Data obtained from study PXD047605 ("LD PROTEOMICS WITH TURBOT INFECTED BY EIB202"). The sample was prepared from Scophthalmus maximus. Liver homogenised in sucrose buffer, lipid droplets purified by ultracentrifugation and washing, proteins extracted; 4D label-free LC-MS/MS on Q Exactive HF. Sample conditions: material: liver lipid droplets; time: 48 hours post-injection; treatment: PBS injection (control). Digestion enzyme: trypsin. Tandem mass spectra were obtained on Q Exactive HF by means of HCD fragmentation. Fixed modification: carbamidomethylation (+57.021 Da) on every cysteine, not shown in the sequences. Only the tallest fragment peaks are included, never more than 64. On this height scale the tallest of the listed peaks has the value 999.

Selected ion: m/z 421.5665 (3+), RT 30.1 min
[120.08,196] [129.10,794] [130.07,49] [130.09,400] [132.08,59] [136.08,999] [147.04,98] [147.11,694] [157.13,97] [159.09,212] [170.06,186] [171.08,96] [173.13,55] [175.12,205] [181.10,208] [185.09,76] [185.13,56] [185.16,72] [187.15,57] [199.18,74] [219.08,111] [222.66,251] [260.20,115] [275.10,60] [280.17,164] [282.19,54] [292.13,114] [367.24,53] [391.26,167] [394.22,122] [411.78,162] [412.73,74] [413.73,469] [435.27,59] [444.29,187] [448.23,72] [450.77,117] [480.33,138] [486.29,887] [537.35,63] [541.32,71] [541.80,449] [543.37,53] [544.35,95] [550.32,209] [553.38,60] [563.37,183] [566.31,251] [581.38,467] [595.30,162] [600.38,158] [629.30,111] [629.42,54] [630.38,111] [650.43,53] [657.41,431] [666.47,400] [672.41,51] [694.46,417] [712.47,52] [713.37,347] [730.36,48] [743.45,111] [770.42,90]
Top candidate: YQAILDDLRR (prob. 99%)
Modified residues: none
Formula: C55H91N17O17
Calculated mass: 1261.6779 Da
Precursor mass error: -0.2 ppm
Explained intensity: 30%
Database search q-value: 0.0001
Neutral mass: 1261.678 Da
Order taken from the database: L5-D6, L8-R9
Peak assignments: imm. Y (136.08); y8++ (486.29); y9-NH3++ (541.80); y3++ (222.66); y9++ (550.32); y1+ (175.12); y4++ (280.17); y6++ (394.22); y7++ (450.77); b2+ (292.13); y6-NH3+ (770.42); y4-H2O+ (541.32); b2-NH3+ (275.10)